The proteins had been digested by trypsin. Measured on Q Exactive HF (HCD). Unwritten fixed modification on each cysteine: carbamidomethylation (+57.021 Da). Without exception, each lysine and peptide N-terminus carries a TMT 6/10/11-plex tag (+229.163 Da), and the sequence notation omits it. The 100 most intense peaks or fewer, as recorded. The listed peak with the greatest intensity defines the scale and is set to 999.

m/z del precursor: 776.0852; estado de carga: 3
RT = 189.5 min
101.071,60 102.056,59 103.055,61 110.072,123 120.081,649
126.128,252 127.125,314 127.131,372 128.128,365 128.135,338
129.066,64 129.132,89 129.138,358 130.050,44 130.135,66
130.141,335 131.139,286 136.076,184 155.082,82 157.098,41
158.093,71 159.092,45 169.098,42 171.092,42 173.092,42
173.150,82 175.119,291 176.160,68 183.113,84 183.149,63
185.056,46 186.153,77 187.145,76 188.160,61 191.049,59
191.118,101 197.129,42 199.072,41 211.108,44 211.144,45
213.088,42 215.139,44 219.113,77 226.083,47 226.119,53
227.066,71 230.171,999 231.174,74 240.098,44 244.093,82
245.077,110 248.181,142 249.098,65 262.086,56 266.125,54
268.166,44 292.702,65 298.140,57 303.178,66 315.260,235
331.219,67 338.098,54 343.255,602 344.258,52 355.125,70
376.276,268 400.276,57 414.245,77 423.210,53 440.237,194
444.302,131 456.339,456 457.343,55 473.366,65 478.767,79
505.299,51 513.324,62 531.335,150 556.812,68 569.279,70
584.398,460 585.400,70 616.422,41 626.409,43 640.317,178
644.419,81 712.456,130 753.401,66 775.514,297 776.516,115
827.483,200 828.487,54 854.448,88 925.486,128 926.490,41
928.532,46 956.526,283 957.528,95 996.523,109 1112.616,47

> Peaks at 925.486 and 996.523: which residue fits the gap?
Peak-to-peak difference 71.037; matches alanine (A), residue mass 71.037.

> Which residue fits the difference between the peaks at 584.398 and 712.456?
The match is glutamine (Q): gap 128.058, residue mass 128.059.

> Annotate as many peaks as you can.
- Q immonium, 101.071
- E immonium, 102.056
- H immonium, 110.072
- F immonium, 120.081
- tag reporter, 126.128
- tag reporter, 127.125
- tag reporter, 127.131
- tag reporter, 128.128
- tag reporter, 128.135
- internal GA, 129.066
- tag reporter, 129.132
- tag reporter, 129.138
- tag reporter, 130.135
- tag reporter, 130.141
- tag reporter, 131.139
- internal AT-H2O, 155.082
- internal VG, 157.098
- y1-NH3, 158.093
- internal AT, 173.092
- y1, 175.119
- internal TL-CO, 187.145
- internal AF-CO, 191.118
- internal TL-H2O, 197.129
- internal TL, 215.139
- internal AF, 219.113
- internal DE-H2O, 227.066
- tag ion, 230.171
- tag ion M+1, 231.174
- internal QD, 244.093
- internal DE, 245.077
- internal HQ, 266.125
- y2, 303.178
- a1, 315.260
- b1, 343.255
- b1 M+1, 344.258
- y3-NH3, 423.210
- y3, 440.237
- b2, 456.339
- b2 M+1, 457.343
- y4, 569.279
- b3, 584.398
- b3 M+1, 585.400
- y5, 640.317
- b4, 712.456
- y6, 753.401
- b5, 827.483
- b5 M+1, 828.487
- y7, 854.448
- y8, 925.486
- y8 M+1, 926.490
- a6, 928.532
- b6, 956.526
- b6 M+1, 957.528
- y9, 996.523
- b8, 1112.616

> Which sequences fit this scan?
LLQQDEVGAFAATLAEHQR
Match confidence: very high, 99%
Other candidates: n/a

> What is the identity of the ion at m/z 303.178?
m/z 303.178 corresponds to y2, i.e. the last 2 residues (QR), charge 1+.